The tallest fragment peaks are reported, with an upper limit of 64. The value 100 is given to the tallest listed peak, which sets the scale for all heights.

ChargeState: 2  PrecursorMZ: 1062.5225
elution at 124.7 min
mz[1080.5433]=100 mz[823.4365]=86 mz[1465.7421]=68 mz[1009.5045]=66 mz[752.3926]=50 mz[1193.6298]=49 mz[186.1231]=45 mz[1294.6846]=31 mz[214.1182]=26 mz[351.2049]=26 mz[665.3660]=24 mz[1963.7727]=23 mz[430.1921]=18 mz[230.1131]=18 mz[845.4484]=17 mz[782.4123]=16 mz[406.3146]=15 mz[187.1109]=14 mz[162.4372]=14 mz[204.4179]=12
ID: NVTDTQGNTIAWASGGTVGFK, confident, 99%
Modifications: none; Molecular formula: C92H142N26O32; Mass error: +1.0 ppm; Protein match: Small ribosomal subunit protein uS11 (rpsK, O66485); Taxon: Aquifex aeolicus; Observed mass: 2123.030 Da; Order not shown by the fragments: N1-V2, T3-D4, T5-Q6, G7-N8, G15-V18, G19-K21
Fragment matches:
mz,ion
186.1231,a2
214.1182,b2
230.1131,internal TQ
351.2049,y3
430.1921,b4
665.3660,y7
752.3926,y8
823.4365,y9
1009.5045,y10
1080.5433,y11
1193.6298,y12
1294.6846,y13
1465.7421,y15

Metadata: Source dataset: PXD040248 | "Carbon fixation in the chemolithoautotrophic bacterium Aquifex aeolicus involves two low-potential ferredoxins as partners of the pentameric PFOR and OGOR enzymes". Species sampled: Aquifex aeolicus. The sample: strain: VF5; material: cells; medium: SME mineral medium with thiosulfate under H2/CO2; time: late exponential phase; extract: total protein extract (5% SDS), S-Trap digestion. The protease here was trypsin. These are HCD spectra acquired on Q Exactive.